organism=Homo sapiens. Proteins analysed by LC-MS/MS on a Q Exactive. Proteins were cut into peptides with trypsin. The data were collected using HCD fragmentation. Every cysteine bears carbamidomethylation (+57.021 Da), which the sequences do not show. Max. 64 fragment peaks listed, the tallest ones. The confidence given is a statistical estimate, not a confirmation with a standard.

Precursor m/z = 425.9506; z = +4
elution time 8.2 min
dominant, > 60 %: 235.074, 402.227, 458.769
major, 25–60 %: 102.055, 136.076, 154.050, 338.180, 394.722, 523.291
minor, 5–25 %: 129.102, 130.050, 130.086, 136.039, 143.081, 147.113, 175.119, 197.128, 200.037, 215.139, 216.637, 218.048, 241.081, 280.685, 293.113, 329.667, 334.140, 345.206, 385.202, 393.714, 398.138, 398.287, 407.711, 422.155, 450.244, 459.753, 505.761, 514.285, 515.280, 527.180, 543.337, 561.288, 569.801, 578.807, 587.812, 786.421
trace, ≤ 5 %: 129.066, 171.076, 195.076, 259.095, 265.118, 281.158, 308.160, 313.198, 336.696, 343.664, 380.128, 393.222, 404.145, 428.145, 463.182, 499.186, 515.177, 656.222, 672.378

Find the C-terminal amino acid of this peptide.
Lysine (K)

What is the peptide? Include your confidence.
SM[Oxidation]YEEEINETRRK
Assignment confidence: strong, 90%

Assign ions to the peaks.
102.055 = imm. E, 129.102 = y1-H2O, 130.086 = y1-NH3, 136.076 = imm. Y, 147.113 = y1, 171.076 = b2-CH4SO, 235.074 = b2, 265.118 = internal-YE-CO, 280.685 = y4²⁺, 293.113 = internal-YE, 334.140 = b3-CH4SO, 336.696 = y5-NH3²⁺, 345.206 = y5²⁺, 380.128 = b3-H2O, 393.222 = y6-H2O²⁺, 393.714 = y6-NH3²⁺, 398.138 = b3, 402.227 = y6²⁺, 404.145 = internal-YEE-H2O, 422.155 = internal-YEE, 458.769 = y7²⁺, 463.182 = b4-CH4SO, 499.186 = a4, 514.285 = y8-H2O²⁺, 523.291 = y8²⁺, 527.180 = b4, 543.337 = y4-NH3, 578.807 = y9-H2O²⁺, 587.812 = y9²⁺, 656.222 = b5, 672.378 = y5-NH3, 786.421 = y6-NH3